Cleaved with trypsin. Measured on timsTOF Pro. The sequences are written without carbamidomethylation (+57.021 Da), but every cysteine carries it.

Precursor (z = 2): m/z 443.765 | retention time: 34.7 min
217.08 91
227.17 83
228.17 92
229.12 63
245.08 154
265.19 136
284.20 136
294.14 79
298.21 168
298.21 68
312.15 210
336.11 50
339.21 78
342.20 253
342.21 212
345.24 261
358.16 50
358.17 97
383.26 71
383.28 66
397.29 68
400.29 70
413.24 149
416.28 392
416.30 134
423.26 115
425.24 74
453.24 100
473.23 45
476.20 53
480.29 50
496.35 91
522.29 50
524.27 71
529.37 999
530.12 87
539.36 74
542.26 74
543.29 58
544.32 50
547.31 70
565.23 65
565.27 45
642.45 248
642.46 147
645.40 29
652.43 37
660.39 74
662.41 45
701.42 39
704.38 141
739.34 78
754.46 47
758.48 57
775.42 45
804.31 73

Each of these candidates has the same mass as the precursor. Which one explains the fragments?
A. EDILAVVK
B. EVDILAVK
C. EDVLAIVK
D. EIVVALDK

Chosen: A (EDILAVVK). Series b and y, matched ions: 7 for A, 1 for B, 2 for C and 1 for D.

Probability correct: 99%
Fragment assignments: y(3) at 345.24 | y(4) at 416.28 | y(5) at 529.37 | y(5)++ at 265.19 | y(6) at 642.46 | b(2) at 245.08 | b(3) at 358.16 | y(2)-H2O at 228.17 | b(4)-H2O at 453.24 | b(5)-H2O at 524.27 | a(2) at 217.08 | int ILA at 298.21 | int LAVV at 383.26 | int DILA at 413.24